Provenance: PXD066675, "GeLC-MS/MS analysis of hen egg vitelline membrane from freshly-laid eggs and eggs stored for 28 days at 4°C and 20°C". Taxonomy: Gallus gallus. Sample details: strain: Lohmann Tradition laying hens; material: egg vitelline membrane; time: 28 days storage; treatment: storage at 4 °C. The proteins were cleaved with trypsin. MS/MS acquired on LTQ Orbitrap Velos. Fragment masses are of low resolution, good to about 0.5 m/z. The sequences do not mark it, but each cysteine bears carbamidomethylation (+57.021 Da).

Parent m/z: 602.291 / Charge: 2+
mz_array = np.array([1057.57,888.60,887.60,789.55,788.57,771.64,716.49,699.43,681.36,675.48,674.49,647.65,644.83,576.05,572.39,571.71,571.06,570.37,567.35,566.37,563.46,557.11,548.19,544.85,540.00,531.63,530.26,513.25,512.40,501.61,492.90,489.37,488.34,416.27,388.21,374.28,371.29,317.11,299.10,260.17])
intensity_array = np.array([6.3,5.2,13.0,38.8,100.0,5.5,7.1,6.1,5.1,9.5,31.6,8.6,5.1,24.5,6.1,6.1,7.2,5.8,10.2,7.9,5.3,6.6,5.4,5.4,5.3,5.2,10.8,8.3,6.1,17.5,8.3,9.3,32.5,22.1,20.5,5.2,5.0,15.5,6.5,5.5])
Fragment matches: 260.17 (y2) | 374.28 (y3) | 488.34 (y4) | 674.49 (y5) | 788.57 (y6) | 887.60 (y7) | 501.61 (y8 2+) | 544.85 (y9 2+) | 317.11 (b3) | 416.27 (b4) | 530.26 (b5) | 716.49 (b6) | 1057.57 (b9) | 299.10 (b3-H2O) | 512.40 (b5-H2O) | 513.25 (b5-NH3) | 699.43 (b6-NH3) | 388.21 (a4) | 489.37 (y4 isotope) | 675.48 (y5 isotope) | 789.55 (y6 isotope) | 888.60 (y7 isotope)
Proposed peptide: DSNVNWNNLK (secure)
Intensity explained: 74%
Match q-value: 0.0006
Order taken from the database: none